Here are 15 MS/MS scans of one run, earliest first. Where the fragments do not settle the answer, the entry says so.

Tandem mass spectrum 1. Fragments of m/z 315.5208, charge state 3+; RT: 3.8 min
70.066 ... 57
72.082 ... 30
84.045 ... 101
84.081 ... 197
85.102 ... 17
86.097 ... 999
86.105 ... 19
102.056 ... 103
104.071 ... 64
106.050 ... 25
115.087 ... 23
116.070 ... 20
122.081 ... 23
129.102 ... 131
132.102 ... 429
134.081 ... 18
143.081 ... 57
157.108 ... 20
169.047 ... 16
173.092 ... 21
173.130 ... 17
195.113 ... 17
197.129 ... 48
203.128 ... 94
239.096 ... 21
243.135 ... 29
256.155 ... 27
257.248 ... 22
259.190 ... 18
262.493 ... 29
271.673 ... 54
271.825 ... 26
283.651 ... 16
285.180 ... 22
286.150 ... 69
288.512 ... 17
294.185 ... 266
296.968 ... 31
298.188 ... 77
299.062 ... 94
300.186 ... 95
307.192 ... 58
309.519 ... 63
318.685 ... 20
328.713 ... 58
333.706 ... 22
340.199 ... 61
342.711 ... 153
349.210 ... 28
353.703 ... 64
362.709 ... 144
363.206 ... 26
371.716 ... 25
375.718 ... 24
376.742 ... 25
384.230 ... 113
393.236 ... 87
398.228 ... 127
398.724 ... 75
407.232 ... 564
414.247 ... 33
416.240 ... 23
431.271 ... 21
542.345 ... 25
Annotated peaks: immonium E-H2O 84.045; immonium K-NH3 84.081; immonium L/I 86.097; immonium E 102.056; internal AA-CO 115.087; y1 132.102; internal AA 143.081; y2-H2O 243.135; b4 2+ 271.673; b2 286.150; b5-H2O 2+ 298.188; b5 2+ 307.192; precursor-H2O 3+ 309.519; b6-H2O 2+ 333.706; b6 2+ 342.711; b7-H2O 2+ 398.228; b7-NH3 2+ 398.724; b7 2+ 407.232; b3 414.247; b4 542.345
Putative IDs:
1) REKKAAEL 90%
Neutral mass: 943.541 Da

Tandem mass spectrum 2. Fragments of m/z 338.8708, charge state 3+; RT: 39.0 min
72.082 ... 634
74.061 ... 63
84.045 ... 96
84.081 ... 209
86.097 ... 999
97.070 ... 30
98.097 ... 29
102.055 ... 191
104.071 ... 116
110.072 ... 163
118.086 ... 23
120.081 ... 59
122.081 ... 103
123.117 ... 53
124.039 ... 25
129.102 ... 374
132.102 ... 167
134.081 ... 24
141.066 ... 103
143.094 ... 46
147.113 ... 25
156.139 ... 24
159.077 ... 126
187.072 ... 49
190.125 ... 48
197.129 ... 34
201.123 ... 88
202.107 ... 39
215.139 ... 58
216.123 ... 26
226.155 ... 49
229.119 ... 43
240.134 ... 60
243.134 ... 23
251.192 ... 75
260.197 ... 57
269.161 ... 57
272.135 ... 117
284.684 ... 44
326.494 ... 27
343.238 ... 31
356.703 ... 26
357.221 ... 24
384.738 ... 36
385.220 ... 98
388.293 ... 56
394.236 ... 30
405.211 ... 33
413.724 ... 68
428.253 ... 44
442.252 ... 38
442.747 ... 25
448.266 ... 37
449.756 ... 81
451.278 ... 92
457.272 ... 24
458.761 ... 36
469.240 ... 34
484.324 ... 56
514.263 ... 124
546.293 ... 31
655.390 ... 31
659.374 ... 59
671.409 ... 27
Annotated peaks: none
Putative IDs: no reliable match
Neutral mass: 1013.591 Da

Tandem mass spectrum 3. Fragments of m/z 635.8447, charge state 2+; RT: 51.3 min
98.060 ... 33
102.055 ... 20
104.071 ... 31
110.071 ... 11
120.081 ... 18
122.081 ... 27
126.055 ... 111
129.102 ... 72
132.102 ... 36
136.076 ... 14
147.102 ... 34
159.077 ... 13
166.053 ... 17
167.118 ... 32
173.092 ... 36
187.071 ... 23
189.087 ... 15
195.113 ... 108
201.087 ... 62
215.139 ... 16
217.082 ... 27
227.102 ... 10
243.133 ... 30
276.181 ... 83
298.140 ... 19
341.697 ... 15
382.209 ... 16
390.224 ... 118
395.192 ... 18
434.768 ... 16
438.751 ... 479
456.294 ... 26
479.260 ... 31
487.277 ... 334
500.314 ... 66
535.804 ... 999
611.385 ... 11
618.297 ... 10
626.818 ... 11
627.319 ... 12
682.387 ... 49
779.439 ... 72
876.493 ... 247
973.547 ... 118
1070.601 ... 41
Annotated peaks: immonium E 102.055; y1 132.102; internal PP-CO 167.118; a2 173.092; internal PP 195.113; b2 201.087; internal EP 227.102; b3 298.140; y6 2+ 341.697; y7 2+ 390.224; b4 395.192; y8 2+ 438.751; y4 456.294; y9 2+ 487.277; y10 2+ 535.804; y6 682.387; y7 779.439; y8 876.493; y9 973.547; y10 1070.601
Putative IDs:
1) AEPPPPPEPARI 98%
Neutral mass: 1269.675 Da

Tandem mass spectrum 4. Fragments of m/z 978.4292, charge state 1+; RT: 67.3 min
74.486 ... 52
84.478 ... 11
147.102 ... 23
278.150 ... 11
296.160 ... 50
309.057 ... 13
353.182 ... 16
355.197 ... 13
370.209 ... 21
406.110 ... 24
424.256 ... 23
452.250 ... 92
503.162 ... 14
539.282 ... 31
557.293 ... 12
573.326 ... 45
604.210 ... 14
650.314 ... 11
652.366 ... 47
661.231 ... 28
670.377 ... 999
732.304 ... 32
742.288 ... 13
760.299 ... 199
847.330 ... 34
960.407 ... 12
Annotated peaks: b5 604.210; b6 661.231; a7 732.304; b7-H2O 742.288; b7 760.299; b8 847.330; precursor-H2O 960.407
Putative IDs:
1) SEEEEGVSI 90%
Neutral mass: 977.422 Da

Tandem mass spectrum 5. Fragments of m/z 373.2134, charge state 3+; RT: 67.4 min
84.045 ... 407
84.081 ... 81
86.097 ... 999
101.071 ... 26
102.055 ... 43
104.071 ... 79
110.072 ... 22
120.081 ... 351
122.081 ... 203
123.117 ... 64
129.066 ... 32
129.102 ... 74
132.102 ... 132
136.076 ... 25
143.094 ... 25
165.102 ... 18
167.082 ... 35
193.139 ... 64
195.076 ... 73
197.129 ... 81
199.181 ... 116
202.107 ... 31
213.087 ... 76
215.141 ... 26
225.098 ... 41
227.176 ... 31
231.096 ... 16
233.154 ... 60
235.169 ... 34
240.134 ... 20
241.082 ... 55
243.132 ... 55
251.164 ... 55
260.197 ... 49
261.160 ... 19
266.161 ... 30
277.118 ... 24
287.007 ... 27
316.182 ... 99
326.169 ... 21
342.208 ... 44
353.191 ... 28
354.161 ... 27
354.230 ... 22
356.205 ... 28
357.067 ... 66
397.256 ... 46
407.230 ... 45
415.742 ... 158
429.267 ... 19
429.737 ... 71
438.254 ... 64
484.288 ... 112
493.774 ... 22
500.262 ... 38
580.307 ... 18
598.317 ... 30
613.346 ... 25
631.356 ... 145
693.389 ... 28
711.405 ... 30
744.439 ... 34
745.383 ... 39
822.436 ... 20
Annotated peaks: none
Putative IDs: no reliable match
Neutral mass: 1116.618 Da

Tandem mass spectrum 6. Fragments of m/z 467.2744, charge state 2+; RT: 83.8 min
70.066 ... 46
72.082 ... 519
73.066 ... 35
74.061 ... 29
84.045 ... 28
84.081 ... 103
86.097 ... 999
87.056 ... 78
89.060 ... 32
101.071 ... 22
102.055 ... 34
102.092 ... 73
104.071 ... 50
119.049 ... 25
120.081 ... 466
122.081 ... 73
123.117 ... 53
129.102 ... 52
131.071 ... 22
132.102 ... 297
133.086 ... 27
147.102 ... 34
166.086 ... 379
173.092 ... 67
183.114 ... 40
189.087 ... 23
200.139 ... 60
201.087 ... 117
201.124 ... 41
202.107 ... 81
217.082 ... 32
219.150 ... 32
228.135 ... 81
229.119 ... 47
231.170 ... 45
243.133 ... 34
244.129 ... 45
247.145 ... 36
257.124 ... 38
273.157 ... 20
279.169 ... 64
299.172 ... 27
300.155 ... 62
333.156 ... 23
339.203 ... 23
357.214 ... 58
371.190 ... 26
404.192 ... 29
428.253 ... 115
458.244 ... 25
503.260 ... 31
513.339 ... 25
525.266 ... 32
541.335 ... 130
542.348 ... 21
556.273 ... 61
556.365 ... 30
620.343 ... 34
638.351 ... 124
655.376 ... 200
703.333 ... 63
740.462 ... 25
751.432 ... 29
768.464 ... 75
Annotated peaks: immonium K-NH3 84.081; immonium L/I 86.097; immonium N 87.056; immonium F 120.081; y1 166.086; internal IN-CO 200.139; internal DI-CO 201.124; internal IN 228.135; internal DI 229.119; b2 244.129; y2 279.169; internal AIN 299.172; internal DIA 300.155; b3-H2O 339.203; b3 357.214; b4 428.253; a5 513.339; b5 541.335; b6-NH3 638.351; b6 655.376; a7 740.462; b7-NH3 751.432; b7 768.464
Putative IDs:
1) KDIAINLF 95%
Neutral mass: 932.534 Da

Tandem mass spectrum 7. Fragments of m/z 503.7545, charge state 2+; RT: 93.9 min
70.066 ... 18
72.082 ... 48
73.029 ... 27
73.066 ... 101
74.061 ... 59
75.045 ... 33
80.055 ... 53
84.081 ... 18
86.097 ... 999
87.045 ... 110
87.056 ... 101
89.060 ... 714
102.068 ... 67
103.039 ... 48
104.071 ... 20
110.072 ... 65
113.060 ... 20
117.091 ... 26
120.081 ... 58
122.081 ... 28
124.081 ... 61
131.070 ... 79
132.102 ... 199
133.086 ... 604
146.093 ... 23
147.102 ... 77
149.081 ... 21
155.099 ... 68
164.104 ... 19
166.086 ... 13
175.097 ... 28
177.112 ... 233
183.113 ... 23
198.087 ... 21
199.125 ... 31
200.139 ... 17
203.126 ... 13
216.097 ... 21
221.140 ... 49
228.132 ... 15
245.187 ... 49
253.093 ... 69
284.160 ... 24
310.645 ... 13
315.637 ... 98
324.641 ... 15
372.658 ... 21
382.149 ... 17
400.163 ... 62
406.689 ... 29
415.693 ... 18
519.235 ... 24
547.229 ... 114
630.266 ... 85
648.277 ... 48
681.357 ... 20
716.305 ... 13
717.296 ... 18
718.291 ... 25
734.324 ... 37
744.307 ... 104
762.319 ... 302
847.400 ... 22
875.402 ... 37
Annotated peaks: immonium T 74.061; immonium L/I 86.097; immonium N 87.056; immonium H 110.072; immonium F 120.081; y1 132.102; internal TN-H2O 198.087; internal TN 216.097; y2 245.187; b2 253.093; b5-H2O 2+ 315.637; b5 2+ 324.641; b6-H2O 2+ 372.658; b3-H2O 382.149; b3 400.163; a4 519.235; b4 547.229; b5-H2O 630.266; b5 648.277; a6 734.324; b6-H2O 744.307; b6 762.319; b7 875.402
Putative IDs:
1) HDFFTNIL 95%
Neutral mass: 1005.494 Da

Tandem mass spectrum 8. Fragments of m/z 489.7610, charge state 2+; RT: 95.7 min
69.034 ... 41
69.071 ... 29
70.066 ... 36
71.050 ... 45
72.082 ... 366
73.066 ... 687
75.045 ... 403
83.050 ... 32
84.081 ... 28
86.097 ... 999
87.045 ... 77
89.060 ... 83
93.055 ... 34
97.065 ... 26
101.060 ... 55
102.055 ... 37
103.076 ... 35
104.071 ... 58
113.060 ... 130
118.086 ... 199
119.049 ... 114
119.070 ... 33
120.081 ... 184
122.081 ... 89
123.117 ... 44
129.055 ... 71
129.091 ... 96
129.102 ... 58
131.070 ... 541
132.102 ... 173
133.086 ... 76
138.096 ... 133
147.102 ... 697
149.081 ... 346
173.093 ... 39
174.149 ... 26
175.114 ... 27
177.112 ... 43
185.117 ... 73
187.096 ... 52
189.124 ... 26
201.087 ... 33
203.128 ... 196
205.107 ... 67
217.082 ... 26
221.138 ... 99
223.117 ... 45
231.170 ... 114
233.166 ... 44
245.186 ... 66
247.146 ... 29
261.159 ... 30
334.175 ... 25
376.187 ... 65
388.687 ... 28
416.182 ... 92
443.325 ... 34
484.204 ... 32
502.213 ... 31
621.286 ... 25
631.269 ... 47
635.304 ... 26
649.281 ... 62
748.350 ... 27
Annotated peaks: immonium V 72.082; immonium L/I 86.097; immonium E 102.055; y1 118.086; immonium F 120.081; a2 173.093; b2 201.087; y2 231.170; internal SVF 334.175; b5-H2O 484.204; b5 502.213; a6 621.286; b6-H2O 631.269; b6 649.281; b7 748.350
Putative IDs:
1) AEDSVFVIV 70%
2) anything else 30%
Neutral mass: 977.507 Da

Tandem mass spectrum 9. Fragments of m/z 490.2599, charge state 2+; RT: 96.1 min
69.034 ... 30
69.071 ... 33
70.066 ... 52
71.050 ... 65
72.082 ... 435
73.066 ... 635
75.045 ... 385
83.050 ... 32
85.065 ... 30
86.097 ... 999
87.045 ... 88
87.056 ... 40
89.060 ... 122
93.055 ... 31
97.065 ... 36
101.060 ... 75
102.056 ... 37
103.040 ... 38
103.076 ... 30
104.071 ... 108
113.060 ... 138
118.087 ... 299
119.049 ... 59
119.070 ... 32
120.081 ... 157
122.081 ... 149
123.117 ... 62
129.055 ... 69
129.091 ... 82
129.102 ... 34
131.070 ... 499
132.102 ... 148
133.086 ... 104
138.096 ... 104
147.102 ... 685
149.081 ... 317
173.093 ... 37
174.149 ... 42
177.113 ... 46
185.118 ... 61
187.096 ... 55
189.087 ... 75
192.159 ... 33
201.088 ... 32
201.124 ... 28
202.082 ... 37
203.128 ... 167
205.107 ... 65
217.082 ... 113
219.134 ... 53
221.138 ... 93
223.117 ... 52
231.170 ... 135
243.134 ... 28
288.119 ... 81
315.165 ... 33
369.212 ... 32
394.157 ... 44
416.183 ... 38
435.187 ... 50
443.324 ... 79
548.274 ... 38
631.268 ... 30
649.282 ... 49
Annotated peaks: immonium V 72.082; immonium L/I 86.097; immonium N 87.056; immonium E 102.056; y1 118.087; immonium F 120.081; a2 189.087; b2 217.082; y2 231.170; b3 288.119; internal LSN 315.165; b4 435.187; b5 548.274
Putative IDs:
1) SEAFLSNLV 80%
2) anything else 20%
Neutral mass: 978.505 Da

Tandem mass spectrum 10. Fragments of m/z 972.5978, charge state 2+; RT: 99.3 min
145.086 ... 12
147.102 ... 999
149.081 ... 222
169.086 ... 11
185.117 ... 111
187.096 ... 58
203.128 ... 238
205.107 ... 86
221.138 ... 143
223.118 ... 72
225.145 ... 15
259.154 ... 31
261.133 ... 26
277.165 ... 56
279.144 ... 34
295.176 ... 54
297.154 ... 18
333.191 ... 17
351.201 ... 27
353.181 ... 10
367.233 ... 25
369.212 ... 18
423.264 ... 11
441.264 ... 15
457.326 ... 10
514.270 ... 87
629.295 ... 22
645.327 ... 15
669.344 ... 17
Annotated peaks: none
Putative IDs: unknown
Neutral mass: 1943.181 Da

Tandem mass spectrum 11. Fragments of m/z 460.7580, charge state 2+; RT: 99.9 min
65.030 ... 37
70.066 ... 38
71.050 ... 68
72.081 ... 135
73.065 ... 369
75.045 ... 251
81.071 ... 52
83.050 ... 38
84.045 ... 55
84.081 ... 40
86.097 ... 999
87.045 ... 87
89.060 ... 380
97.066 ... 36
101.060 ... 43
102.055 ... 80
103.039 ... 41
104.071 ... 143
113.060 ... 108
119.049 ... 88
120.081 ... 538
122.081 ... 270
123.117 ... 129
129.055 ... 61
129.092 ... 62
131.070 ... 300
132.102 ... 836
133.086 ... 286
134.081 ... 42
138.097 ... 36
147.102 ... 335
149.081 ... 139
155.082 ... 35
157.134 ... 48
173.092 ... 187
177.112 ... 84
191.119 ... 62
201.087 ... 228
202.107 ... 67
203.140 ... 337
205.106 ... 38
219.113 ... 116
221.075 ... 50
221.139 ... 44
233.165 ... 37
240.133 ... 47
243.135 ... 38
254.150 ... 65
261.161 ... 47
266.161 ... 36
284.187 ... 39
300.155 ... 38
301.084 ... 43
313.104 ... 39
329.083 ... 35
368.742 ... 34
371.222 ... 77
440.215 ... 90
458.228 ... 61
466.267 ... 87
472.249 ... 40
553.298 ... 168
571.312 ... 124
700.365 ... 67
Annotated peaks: immonium V 72.081; immonium E-H2O 84.045; immonium L/I 86.097; immonium E 102.055; immonium F 120.081; y1 132.102; a2 173.092; internal FA-CO 191.119; b2 201.087; y2 203.140; internal FA 219.113; internal IF-CO 233.165; internal IF 261.161; b3 300.155; b5-H2O 440.215; b5 458.228; b6-H2O 553.298; b6 571.312; b7-H2O 700.365
Putative IDs:
1) AEVGTIFAL 95%
Neutral mass: 919.501 Da

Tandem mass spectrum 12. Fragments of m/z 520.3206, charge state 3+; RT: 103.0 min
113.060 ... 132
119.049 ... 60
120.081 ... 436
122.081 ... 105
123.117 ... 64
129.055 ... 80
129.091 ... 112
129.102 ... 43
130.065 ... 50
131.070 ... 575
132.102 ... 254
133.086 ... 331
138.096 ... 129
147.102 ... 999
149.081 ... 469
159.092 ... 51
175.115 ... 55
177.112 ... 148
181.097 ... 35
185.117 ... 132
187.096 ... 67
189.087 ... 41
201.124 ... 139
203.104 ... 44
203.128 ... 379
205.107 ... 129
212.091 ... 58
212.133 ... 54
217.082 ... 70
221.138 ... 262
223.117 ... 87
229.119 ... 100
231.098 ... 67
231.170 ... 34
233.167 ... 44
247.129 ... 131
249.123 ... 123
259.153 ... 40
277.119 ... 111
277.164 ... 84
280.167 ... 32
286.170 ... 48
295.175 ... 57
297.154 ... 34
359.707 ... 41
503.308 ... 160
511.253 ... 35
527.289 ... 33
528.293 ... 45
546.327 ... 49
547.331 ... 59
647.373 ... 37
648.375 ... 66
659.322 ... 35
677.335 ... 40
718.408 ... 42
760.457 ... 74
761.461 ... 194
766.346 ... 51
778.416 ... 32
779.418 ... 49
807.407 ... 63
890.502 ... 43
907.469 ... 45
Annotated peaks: none
Putative IDs: no confident match
Neutral mass: 1557.940 Da

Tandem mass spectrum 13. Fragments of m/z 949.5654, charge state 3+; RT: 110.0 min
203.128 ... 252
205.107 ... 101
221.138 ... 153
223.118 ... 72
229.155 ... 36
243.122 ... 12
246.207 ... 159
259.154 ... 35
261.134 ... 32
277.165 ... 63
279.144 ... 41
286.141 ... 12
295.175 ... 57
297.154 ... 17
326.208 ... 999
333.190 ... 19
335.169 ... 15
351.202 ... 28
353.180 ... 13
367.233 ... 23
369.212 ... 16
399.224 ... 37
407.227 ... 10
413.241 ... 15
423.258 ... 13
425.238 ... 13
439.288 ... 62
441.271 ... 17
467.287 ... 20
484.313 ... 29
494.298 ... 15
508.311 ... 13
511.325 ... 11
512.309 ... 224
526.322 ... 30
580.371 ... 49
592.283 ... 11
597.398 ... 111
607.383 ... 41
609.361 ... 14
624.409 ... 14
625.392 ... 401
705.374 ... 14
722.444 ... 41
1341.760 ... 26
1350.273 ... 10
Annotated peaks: none
Putative IDs: unassigned
Neutral mass: 2845.674 Da

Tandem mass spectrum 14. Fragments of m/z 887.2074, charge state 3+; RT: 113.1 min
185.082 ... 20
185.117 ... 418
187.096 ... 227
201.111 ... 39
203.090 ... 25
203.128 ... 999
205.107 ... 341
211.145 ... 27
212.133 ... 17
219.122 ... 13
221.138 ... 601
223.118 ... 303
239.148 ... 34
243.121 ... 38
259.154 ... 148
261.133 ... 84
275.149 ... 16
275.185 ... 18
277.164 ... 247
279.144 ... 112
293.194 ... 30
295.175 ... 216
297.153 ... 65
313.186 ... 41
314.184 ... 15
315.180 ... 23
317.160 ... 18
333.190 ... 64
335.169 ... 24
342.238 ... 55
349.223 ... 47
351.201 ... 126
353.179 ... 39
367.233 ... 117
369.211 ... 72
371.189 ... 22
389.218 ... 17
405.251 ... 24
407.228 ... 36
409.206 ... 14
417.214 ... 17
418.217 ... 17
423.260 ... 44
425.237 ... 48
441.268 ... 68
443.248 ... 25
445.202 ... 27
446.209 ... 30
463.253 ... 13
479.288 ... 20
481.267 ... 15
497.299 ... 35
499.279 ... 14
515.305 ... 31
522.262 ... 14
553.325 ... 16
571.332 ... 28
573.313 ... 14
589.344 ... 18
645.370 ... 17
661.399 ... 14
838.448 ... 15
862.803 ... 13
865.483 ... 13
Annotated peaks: none
Putative IDs: unidentified
Neutral mass: 2658.600 Da

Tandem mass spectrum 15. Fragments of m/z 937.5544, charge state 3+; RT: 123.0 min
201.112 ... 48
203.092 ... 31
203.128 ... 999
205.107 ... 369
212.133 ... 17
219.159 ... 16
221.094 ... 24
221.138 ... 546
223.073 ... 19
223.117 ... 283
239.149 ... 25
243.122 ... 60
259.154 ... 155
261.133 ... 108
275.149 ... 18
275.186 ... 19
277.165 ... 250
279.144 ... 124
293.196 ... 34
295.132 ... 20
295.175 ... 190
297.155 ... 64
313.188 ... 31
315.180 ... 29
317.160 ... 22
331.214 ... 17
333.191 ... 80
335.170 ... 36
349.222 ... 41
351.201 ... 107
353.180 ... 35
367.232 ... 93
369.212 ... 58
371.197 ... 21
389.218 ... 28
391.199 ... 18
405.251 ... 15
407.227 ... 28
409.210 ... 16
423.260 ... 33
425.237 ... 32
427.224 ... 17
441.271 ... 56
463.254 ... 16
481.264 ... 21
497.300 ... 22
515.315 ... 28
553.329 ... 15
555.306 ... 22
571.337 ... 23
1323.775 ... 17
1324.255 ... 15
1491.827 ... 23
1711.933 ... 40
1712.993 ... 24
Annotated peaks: none
Putative IDs: no peptide assigned
Neutral mass: 2809.641 Da

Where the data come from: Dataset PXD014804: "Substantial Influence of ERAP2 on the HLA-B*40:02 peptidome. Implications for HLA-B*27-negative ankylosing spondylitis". Sample organism: Homo sapiens. No digest: the peptides were measured without adding a protease. Instrument: Q Exactive; fragmentation: HCD.